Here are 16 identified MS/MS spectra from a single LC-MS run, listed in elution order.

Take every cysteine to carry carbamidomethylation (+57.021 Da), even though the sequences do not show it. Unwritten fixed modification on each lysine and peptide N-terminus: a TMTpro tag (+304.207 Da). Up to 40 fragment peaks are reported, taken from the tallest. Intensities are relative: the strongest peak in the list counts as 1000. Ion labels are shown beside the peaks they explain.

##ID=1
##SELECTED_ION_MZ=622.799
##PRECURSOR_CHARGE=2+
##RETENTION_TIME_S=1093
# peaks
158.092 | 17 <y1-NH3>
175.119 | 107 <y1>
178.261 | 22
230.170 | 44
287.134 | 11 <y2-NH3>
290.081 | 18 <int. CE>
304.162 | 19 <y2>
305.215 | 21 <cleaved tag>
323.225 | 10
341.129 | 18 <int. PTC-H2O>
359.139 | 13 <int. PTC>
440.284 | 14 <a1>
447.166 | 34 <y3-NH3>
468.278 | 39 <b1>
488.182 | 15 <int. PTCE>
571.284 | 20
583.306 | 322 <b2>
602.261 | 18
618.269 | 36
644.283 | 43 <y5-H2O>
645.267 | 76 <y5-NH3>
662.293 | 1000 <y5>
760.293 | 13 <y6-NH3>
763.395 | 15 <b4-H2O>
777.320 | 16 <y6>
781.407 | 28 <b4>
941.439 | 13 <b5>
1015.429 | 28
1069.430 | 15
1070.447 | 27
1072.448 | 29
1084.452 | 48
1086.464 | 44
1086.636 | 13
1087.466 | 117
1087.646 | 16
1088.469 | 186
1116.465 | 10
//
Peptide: YDPTCER, probability 99%
Formula: C46[13C]7H82N12[15N]2O18S
Explained intensity: 73%
Order not shown by the fragments: P3-T4

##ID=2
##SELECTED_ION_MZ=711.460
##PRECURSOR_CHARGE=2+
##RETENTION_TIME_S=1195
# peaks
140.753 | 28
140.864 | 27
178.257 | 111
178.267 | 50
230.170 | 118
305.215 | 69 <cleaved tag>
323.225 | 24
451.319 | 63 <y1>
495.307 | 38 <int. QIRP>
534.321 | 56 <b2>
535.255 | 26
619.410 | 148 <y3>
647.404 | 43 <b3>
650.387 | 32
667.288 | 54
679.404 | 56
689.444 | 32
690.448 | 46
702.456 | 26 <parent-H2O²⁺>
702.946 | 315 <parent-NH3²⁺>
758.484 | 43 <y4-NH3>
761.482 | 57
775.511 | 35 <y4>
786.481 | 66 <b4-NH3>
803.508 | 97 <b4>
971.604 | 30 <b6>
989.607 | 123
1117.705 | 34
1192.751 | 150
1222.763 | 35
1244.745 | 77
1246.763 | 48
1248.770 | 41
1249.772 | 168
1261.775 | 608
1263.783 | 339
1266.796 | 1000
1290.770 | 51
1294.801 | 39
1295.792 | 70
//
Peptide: TQIRPAK, probability 95%
Formula: C51[13C]14H114N14[15N]4O16
Explained intensity: 23%
Order not shown by the fragments: T1-Q2, P5-A6

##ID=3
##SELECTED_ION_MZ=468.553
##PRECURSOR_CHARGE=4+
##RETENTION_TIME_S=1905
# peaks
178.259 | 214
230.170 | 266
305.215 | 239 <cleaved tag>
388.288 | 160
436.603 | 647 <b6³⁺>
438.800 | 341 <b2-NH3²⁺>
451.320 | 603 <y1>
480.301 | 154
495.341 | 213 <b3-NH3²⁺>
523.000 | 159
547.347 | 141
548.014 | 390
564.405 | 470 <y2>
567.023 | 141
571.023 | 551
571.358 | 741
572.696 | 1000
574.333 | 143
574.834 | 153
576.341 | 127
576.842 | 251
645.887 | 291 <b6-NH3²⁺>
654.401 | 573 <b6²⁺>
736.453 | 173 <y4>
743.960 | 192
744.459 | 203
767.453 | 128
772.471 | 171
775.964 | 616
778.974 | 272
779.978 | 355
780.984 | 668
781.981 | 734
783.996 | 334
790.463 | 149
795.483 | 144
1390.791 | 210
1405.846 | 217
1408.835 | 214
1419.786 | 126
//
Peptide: RKLEGDLK, probability 90%
Formula: C65[13C]21H150N16[15N]6O22
Explained intensity: 28%
Order not shown by the fragments: R1-E4, G5-D6

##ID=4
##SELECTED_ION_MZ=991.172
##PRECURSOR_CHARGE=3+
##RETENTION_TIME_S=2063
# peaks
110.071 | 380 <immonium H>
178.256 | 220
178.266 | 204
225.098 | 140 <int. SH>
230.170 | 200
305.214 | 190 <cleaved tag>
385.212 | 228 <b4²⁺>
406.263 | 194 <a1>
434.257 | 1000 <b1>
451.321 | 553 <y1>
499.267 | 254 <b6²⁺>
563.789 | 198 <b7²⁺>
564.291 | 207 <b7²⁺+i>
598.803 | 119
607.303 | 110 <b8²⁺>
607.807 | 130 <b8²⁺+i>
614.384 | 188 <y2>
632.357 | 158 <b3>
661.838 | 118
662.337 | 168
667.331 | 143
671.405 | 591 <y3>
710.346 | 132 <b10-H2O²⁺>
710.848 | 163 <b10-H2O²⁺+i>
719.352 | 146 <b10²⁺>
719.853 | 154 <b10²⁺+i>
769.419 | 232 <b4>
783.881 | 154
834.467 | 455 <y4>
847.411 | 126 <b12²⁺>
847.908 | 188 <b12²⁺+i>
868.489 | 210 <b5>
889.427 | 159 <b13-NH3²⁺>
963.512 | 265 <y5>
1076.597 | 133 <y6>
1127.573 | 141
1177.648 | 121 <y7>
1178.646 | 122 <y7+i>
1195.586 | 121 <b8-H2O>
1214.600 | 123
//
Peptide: EPTHVEESHSQQTTLEYGYK, probability 99%
Formula: C118[13C]14H201N29[15N]4O44
Explained intensity: 82%
Order not shown by the fragments: P2-T3, H9-S10

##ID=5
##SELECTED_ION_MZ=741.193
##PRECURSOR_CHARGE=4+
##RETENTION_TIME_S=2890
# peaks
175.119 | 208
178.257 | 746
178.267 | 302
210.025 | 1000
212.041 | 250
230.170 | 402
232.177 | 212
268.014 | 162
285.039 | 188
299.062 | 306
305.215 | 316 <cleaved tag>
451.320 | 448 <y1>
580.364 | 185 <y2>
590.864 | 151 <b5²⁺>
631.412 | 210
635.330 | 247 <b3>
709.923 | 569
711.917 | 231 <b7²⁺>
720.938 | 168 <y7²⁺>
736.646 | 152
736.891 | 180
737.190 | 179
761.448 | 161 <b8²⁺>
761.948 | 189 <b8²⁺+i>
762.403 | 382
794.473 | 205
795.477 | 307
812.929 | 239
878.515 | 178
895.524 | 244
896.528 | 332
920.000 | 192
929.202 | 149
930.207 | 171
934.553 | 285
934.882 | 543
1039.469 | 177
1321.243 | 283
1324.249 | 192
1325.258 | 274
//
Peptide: SQDKLNQVSNNIKEK, probability 90%
Formula: C104[13C]28H225N27[15N]8O39
Explained intensity: 19%
Order not shown by the fragments: S1-D3, K4-L5, N6-Q7, S9-K13

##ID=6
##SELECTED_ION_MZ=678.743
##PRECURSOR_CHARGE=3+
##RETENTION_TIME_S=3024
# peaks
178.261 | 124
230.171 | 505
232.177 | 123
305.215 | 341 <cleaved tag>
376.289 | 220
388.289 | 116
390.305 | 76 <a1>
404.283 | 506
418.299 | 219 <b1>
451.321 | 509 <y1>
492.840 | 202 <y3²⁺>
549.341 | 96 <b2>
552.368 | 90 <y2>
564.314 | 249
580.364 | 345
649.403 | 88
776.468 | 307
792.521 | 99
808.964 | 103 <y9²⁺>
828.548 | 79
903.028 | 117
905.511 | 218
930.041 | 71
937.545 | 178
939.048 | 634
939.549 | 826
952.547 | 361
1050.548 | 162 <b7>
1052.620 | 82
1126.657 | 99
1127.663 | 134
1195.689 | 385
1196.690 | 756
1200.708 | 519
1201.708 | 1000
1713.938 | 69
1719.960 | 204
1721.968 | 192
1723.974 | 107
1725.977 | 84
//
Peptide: LMEVSADKTK, probability 90%
Formula: C71[13C]21H159N15[15N]6O26S
Explained intensity: 17%
Order not shown by the fragments: E3-D7

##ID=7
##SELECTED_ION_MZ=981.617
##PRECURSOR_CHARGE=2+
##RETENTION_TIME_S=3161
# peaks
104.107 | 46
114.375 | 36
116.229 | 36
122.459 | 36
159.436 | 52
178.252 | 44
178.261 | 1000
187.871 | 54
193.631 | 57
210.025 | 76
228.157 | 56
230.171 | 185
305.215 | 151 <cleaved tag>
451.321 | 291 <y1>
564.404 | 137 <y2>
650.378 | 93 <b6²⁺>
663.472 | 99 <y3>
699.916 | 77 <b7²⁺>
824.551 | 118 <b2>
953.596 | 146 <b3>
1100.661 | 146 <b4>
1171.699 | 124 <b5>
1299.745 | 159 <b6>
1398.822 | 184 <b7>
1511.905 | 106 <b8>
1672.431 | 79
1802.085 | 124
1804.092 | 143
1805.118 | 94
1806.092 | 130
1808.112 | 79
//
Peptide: SKEFAQVIK, probability 99%
Formula: C72[13C]21H155N15[15N]6O23
Explained intensity: 44%
Order not shown by the fragments: S1-K2

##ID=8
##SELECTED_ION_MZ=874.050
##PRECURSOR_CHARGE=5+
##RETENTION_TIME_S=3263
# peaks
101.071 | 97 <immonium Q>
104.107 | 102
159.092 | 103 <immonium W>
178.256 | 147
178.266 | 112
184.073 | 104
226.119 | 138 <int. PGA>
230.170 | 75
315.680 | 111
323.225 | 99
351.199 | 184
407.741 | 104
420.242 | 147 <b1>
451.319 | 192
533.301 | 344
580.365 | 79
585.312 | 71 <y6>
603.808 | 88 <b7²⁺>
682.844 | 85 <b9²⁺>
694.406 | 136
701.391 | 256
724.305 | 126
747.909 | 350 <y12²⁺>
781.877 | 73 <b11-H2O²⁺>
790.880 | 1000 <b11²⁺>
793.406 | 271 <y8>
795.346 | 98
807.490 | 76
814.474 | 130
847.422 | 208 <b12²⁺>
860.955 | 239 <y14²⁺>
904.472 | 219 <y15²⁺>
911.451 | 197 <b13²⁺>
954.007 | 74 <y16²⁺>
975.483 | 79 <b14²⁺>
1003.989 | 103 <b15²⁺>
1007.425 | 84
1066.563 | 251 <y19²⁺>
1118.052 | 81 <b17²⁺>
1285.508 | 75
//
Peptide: DWRDETVGTTDLQQGIDPGAVSPEPGKDHAAQGPGR, probability 90%
Formula: C174[13C]14H295N51[15N]4O64
Explained intensity: 60%
Order not shown by the fragments: W2-V7, G8-T9, T10-D11, I16-D17, P18-A20, P23-E24, P25-D28, H29-A30, A31-R36

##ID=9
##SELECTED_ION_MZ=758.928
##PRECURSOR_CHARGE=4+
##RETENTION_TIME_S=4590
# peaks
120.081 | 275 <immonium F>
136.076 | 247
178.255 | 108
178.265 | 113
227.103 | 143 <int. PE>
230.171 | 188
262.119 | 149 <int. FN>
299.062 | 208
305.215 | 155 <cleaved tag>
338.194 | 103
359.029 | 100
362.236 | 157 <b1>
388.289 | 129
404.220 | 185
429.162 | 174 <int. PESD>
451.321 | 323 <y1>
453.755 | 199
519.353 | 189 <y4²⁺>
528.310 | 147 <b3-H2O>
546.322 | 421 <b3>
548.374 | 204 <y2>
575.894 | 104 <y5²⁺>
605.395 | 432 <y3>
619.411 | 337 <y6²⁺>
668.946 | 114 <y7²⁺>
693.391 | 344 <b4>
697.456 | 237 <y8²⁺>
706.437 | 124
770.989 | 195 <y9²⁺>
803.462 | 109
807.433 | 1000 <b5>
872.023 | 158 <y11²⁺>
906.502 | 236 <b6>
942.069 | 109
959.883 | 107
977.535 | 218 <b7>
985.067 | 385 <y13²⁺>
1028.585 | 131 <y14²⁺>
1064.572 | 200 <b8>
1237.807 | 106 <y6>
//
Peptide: GPSFNVASPESDFGVSLKGPK, probability 99%
Formula: C119[13C]21H221N27[15N]6O40
Explained intensity: 76%
Order not shown by the fragments: P2-S3, P9-E10, S11-D12

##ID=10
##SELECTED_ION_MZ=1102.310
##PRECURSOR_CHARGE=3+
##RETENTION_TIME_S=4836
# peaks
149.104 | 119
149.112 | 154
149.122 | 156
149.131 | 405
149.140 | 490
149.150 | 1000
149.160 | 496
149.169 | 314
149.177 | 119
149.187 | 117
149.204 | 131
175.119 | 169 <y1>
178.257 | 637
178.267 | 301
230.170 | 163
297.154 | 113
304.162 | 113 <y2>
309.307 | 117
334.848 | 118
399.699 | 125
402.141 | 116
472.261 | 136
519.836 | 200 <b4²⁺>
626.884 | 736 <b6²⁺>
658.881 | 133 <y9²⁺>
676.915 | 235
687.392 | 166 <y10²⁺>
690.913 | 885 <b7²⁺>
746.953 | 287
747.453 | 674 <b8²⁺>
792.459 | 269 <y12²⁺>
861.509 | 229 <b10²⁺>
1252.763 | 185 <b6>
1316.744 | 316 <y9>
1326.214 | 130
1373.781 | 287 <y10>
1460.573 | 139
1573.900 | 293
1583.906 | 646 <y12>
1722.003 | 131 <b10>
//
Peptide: KMGLVDQLVEPLGPGIKSPEER, probability 90%
Formula: C129[13C]21H253N31[15N]6O42S
Explained intensity: 44%
Order not shown by the fragments: K1-L4, V5-D6, V9-E10, P11-L12, P14-E20

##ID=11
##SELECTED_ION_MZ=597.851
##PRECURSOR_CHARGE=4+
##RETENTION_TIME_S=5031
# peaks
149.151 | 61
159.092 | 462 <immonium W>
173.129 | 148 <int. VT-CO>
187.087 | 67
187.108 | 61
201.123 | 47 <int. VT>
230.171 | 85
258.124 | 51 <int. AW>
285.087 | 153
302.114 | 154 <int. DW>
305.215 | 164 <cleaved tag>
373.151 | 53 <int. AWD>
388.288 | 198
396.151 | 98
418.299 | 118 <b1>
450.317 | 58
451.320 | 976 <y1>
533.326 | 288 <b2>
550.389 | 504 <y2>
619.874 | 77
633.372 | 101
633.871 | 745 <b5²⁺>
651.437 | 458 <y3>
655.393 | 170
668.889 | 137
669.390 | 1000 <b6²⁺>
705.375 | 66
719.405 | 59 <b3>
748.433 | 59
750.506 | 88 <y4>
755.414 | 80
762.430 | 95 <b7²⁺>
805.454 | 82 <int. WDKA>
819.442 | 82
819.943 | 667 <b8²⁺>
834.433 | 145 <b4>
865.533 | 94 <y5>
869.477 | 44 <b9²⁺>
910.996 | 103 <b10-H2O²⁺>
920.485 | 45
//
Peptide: LDWDKAWDVTVK, probability 99%
Formula: C93[13C]21H177N19[15N]6O29
Explained intensity: 80%
Order not shown by the fragments: none

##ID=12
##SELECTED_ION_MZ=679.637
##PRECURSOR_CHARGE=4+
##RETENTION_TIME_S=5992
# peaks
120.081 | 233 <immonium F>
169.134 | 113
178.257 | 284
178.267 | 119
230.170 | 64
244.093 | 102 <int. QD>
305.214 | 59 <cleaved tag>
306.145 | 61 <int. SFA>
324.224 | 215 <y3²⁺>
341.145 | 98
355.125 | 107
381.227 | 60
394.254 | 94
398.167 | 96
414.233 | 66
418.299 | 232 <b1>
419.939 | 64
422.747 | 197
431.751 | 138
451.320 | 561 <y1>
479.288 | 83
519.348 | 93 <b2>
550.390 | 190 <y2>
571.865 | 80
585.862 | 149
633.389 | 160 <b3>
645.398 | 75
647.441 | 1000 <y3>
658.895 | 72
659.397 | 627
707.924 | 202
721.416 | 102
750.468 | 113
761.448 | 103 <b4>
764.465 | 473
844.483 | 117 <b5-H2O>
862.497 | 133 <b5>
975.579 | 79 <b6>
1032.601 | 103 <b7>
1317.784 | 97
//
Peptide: LTNQTLGFSFAVEQDIPVK, probability 99%
Formula: C112[13C]14H201N25[15N]4O36
Explained intensity: 49%
Order not shown by the fragments: F8-I16

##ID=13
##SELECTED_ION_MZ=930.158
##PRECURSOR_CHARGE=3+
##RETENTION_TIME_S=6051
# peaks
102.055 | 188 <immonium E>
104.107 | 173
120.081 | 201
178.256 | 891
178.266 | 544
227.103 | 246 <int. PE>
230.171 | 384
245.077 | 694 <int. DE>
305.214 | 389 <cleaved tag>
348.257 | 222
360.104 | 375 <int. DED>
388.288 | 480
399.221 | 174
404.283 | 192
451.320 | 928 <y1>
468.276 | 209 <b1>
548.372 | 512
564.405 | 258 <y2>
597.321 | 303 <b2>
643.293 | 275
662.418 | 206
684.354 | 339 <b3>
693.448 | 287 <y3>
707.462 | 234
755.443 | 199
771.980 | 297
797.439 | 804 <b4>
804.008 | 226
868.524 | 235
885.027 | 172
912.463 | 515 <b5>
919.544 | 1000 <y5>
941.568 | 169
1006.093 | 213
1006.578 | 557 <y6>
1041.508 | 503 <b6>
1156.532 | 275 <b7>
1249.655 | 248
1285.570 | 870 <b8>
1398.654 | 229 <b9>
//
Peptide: YESIDEDELLASLSPEELK, probability 99%
Formula: C111[13C]14H200N22[15N]4O44
Explained intensity: 59%
Order not shown by the fragments: L10-L13, P15-E16

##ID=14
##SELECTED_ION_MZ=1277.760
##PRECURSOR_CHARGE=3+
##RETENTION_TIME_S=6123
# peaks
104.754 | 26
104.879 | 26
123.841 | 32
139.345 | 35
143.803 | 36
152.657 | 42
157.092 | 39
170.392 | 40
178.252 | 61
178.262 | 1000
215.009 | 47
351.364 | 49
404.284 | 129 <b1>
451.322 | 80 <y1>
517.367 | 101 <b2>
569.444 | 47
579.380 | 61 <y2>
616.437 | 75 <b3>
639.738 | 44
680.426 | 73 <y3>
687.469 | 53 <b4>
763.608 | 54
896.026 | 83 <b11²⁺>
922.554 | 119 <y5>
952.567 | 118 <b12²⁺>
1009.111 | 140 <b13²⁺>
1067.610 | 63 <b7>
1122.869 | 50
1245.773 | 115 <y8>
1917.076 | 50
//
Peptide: VLVAQHDAYKGLLPEELTPLILETQK, probability 99%
Formula: C158[13C]21H295N35[15N]6O49
Explained intensity: 42%
Order not shown by the fragments: Q5-D7, A8-G11, P14-T18, P19-I21, L22-E23

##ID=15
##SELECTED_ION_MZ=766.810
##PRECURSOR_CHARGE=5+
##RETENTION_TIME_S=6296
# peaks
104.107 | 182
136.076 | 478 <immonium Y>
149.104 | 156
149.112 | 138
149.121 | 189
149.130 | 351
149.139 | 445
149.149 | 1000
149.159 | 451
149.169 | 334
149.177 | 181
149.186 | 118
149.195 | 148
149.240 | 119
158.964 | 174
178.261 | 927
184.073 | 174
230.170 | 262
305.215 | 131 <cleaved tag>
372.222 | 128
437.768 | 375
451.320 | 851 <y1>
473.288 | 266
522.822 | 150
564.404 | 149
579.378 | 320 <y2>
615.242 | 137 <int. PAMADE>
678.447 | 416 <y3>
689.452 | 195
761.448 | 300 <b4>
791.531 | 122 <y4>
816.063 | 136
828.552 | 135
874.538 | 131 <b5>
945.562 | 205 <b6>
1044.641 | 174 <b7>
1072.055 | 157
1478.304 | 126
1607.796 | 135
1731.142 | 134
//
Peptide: NITQIAVVMGSCTAGGAYVPAMADENIIVQK, probability 90%
Formula: C154[13C]14H279N39[15N]4O51S3
Explained intensity: 31%
Order not shown by the fragments: N1-Q4, V8-I27

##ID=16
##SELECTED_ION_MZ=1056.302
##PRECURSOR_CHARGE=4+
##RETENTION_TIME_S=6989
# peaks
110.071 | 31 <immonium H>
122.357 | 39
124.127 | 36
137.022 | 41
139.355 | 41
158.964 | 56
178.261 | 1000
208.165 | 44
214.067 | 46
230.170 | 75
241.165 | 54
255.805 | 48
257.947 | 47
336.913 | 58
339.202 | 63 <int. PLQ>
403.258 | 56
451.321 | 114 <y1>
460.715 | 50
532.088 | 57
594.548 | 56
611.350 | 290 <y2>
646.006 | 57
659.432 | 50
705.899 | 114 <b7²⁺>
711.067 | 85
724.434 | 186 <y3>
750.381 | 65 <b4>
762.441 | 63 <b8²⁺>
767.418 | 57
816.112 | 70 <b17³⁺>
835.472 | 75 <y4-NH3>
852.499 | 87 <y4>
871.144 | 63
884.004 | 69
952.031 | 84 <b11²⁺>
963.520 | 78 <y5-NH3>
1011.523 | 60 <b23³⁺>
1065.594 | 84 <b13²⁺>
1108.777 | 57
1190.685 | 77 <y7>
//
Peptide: MAQDLKDIIEHLNMAGGPADTSDPLQQICK, probability 90%
Formula: C163[13C]21H304N42[15N]6O57S3
Explained intensity: 41%
Order not shown by the fragments: M1-D4, L5-D7, I9-H11, L12-N13, M14-G17, P18-D23, P24-Q26

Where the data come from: Species: Mus musculus. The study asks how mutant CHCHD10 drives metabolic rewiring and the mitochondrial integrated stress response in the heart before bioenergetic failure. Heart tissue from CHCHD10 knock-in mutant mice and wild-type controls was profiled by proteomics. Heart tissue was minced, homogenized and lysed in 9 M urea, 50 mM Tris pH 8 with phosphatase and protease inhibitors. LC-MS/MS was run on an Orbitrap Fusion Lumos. The sample: material: heart. Protein digestion was performed with trypsin. Instrument and fragmentation method: Orbitrap Fusion Lumos, HCD.